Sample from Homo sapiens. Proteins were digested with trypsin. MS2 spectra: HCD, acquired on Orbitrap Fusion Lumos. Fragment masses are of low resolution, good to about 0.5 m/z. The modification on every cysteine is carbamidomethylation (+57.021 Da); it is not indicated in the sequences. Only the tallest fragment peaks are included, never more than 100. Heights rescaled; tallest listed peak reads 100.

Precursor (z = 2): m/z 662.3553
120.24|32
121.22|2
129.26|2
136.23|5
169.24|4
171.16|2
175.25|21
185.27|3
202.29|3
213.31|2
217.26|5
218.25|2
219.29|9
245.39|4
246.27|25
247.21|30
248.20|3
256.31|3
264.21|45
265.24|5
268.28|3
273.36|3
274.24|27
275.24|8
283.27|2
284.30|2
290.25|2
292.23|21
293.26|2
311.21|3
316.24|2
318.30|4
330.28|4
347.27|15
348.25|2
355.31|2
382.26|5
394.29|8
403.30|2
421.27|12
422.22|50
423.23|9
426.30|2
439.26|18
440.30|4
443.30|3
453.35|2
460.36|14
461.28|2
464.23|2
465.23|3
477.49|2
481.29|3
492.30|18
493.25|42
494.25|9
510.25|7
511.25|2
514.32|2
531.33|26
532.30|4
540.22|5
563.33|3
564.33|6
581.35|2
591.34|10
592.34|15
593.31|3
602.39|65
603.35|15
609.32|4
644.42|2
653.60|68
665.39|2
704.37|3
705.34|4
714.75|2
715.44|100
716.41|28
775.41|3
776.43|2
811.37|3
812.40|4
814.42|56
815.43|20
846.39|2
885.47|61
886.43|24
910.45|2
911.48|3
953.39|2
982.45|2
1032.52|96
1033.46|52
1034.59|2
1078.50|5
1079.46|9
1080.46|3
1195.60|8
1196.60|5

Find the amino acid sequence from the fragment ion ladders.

The precursor has m/z 662.3553 and charge 2+, which gives a neutral mass of 1322.696 Da.

From the C-terminus, the y series, with water plus one proton (19.018) as its origin:
y1 175.25: +156.23 = R
y3 347.27: +172.02 = possibly A + T, or D + G
y4 460.36: +113.09 = L/I
y5 531.33: +70.97 = A
y6 602.39: +71.06 = A
y7 715.44: +113.05 = L/I
y8 814.42: +98.98 = V
y9 885.47: +71.05 = A
y10 1032.52: +147.05 = F
y11 1195.60: +163.08 = Y
From: last y ion; to: whole peptide (MH+); difference: 128.10 = K/Q

The b series is read from the N-terminus and starts from a proton (1.007):
b2 292.23: +291.22 = possibly C(+57.02) + M, or K/Q + Y
b3 439.26: +147.03 = F
b4 510.25: +70.99 = A
b5 609.32: +99.07 = V

Result: (K/Q)YFAVLAAL[gap 172.02]R, incomplete where a mass is shown. Read L as L or I.

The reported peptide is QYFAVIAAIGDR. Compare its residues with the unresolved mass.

- GD: calculated 172.048, observed 172.02
Total: 1322.698 Da calculated, 1322.696 Da from the precursor.

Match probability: 99%
Assigned peaks: 120.24 (imm. F), 136.23 (imm. Y), 175.25 (y1), 264.21 (a2), 274.24 (b2-H2O), 292.23 (b2), 330.28 (y3-NH3), 347.27 (y3), 421.27 (b3-H2O), 422.22 (b3-NH3), 423.23 (b3-NH3 M+1), 439.26 (b3), 440.30 (b3 M+1), 460.36 (y4), 461.28 (y4 M+1), 492.30 (b4-H2O), 493.25 (b4-NH3), 494.25 (b4-NH3 M+1), 510.25 (b4), 511.25 (b4 M+1), 514.32 (y5-NH3), 531.33 (y5), 532.30 (y5 M+1), 581.35 (a5), 591.34 (b5-H2O), 592.34 (b5-NH3), 593.31 (b5-NH3 M+1), 602.39 (y6), 603.35 (y6 M+1), 609.32 (b5), 653.60 (parent-H2O^2+), 704.37 (b6-H2O), 705.34 (b6-NH3), 715.44 (y7), 716.41 (y7 M+1), 775.41 (b7-H2O), 814.42 (y8), 815.43 (y8 M+1), 846.39 (b8-H2O), 885.47 (y9), 886.43 (y9 M+1), 1032.52 (y10), 1033.46 (y10 M+1), 1195.60 (y11), 1196.60 (y11 M+1)